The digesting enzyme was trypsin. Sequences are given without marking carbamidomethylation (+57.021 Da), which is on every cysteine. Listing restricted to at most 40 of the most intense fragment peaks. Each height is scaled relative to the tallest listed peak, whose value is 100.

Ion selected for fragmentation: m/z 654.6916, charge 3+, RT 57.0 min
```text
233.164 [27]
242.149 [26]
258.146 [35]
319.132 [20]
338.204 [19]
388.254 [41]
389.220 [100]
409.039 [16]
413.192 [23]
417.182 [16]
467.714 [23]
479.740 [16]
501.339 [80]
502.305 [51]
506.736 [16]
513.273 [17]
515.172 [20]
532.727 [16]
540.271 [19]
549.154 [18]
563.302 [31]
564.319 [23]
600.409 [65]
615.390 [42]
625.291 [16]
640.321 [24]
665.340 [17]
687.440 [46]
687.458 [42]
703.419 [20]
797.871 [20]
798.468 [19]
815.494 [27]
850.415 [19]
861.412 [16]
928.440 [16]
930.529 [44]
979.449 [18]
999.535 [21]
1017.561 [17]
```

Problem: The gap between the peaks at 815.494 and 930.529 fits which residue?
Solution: The separation is 115.035, consistent with aspartate (D) at residue mass 115.027.

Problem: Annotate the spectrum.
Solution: y3 +IQK (388.254); y4 +L (501.339); y5 +V (600.409); y6 +S (687.440); y7 +Q (815.494); y8 +D (930.529); y9 +S (1017.561); b3 +FIQ (389.220); b4 +L (502.305); b5 +L (615.390); y2-NH3 (258.146); y7-NH3 (798.468); y9-H2O (999.535); y12-H2O++ (665.340); a2 (233.164); int. IQ (242.149)

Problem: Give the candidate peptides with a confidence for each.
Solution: FIQLLSDQSDQSVLIQK
Posterior probability: 99%

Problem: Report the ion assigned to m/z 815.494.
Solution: The peak at m/z 815.494 comes from y7, that is, the last 7 residues (QSVLIQK), charge 1+.

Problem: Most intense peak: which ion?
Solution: That's b3 at m/z 389.220, in other words the first 3 residues (FIQ), charge 1+.